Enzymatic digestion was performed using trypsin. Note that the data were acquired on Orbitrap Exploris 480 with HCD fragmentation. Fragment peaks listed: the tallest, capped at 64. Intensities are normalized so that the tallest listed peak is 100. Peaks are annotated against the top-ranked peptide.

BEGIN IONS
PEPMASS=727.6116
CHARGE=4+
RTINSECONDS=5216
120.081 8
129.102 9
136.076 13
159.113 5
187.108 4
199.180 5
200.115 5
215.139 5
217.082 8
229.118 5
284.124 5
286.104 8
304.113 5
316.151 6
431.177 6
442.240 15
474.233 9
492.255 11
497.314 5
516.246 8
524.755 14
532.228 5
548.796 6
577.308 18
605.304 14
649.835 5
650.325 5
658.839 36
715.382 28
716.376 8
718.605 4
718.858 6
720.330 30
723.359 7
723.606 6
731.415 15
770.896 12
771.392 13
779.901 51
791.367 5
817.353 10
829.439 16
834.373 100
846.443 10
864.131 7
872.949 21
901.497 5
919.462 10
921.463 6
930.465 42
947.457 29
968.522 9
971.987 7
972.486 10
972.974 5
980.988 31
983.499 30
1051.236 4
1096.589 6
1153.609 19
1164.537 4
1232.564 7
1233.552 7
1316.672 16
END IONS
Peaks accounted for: 731.415 = y6+, 846.443 = y7+, 983.499 = y8+, 492.255 = y8++, 1096.589 = y9+, 548.796 = y9++, 1153.609 = y10+, 577.308 = y10++, 1316.672 = y11+, 658.839 = y11++, 715.382 = y12++, 779.901 = y13++, 829.439 = y14++, 872.949 = y15++, 930.465 = y16++, 980.988 = y17++, 200.115 = b1+, 442.240 = b3+, 605.304 = b4+, 720.330 = b5+, 834.373 = b6+, 947.457 = b7+, 474.233 = b7++, 524.755 = b8++, 129.102 = y1-H2O+, 649.835 = y11-H2O++, 650.325 = y11-NH3++, 770.896 = y13-H2O++, 771.392 = y13-NH3++, 921.463 = y16-H2O++, 971.987 = y17-H2O++, 972.486 = y17-NH3++, 817.353 = b6-NH3+, 516.246 = b8-NH3++, 1232.564 = b10-H2O+, 919.462 = a7+, 723.359 = parent-NH3++++, 159.113 = internal-SV-CO, 187.108 = internal-SV, 215.139 = internal-LT, 217.082 = internal-TD, 229.118 = internal-VE, 286.104 = internal-TDS-H2O, 304.113 = internal-TDS, 316.151 = internal-SVE, 431.177 = internal-DSVE, 136.076 = imm Y, 723.606 = parent-NH3++++ isotope
Putative peptide: [+43.0058]-RLEYDNLTDSVEIYGIHDSRLNNK
Certainty: 85%
Elemental formula: C124H195N37O44; Monoisotopic mass: 2906.4159 Da; Error: +0.5 ppm; Bonds covered: 17 of 23; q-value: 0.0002; Observed mass: 2906.417 Da; Order not fixed by the main ion series: L2-E3, S19-K24